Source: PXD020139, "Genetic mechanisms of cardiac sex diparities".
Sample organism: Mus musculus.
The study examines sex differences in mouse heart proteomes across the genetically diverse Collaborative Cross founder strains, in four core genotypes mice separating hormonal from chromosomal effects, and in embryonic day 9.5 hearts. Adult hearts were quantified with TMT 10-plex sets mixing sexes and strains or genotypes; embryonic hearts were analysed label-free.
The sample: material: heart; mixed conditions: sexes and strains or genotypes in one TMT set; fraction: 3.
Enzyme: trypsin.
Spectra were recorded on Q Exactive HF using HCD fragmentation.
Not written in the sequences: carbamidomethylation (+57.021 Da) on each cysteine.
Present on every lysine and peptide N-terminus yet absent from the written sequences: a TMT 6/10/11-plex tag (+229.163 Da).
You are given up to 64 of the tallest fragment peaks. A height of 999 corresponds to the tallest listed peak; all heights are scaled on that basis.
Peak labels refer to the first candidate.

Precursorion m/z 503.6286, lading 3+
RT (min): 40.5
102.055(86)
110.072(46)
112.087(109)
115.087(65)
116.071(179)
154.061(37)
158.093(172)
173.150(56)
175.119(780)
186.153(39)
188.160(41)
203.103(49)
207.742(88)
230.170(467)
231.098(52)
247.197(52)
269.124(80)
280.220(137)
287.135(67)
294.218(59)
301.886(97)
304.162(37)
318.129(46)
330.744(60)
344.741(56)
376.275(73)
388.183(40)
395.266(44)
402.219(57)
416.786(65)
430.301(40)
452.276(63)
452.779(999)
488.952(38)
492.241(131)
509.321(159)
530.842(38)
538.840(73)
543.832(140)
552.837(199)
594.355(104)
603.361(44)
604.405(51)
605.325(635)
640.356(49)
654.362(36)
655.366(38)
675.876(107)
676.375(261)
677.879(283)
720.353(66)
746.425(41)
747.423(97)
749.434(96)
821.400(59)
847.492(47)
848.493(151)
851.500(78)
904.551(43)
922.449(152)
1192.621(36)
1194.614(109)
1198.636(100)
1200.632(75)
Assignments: 175.119 is y1 +R, 304.162 is y2 +E, 492.241 is y4 +ST, 605.325 is y5 +I, 720.353 is y6 +D, 821.400 is y7 +T, 922.449 is y8 +T, 294.218 is b1^2+ +K, 344.741 is b2^2+ +T, 395.266 is b3^2+ +T, 904.551 is b4 +D, 452.779 is b4^2+, 509.321 is b5^2+ +I, 552.837 is b6^2+ +S, 603.361 is b7^2+ +T, 158.093 is y1-NH3, 287.135 is y2-NH3, 388.183 is y3-NH3, 543.832 is b6-H2O^2+, 594.355 is b7-H2O^2+, 203.103 is internal TT, 231.098 is internal TE, 318.129 is internal TTD, 102.055 is E immonium, 112.087 is R-NH3 immonium, 230.170 is whole tag
Sequences that fit: {"KTTDISTER": "99%"}
Calculated mass: 1507.8612 Da
Precursor mass error: +1.9 ppm
Intensity explained: 61%
Bonds covered: 8 of 8
Protein: Titin (Ttn, A2ASS6)
Measured neutral mass: 1507.864 Da